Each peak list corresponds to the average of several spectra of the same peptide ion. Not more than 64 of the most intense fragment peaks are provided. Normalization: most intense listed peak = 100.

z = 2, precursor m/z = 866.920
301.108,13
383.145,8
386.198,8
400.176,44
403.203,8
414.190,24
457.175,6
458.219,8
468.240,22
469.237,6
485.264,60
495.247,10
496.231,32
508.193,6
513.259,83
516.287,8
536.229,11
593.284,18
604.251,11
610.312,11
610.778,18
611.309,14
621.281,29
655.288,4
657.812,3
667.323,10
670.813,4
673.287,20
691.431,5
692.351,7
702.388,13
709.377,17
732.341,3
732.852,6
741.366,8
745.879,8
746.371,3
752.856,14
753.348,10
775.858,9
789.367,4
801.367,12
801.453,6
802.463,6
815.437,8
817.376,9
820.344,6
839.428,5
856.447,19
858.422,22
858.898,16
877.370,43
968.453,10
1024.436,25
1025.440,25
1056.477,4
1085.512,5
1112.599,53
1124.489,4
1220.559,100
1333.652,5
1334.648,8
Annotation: y5+ (536.229), y6+ +H (673.287), y7+ +F (820.344), y8+ +G (877.370), y9+ +F (1024.436), y11+ +PV (1220.559), y11++ (610.778), y12+ +L (1333.652), y12++ (667.323), y14++ +GN (752.856), y15++ +E (817.376), b4+ (400.176), b5+ +L (513.259), b6+ +P (610.312), b7+ +V (709.377), b8+ +F (856.447), b4-NH3+ (383.145), b5-H2O+ (495.247), b5-NH3+ (496.231), b6-NH3+ (593.284), b7-NH3+ (692.351), b8-NH3+ (839.428), b14-NH3++ (732.341), b15-NH3++ (775.858), a5+ (485.264), EGN internal (301.108), EGNL internal (414.190), GFHD internal (457.175), y14++ iso1 (753.348), y9+ iso1 (1025.440)
Plausible peptides:
1) VEGNLPVFGFHDPASF | 0.99
Modified residues: none
Chemical formula: C82H113N19O23
Calculated mass: 1731.8257 Da
Share of listed intensity explained: 67%

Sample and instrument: Sample: Zea mays. Frag. method: CID.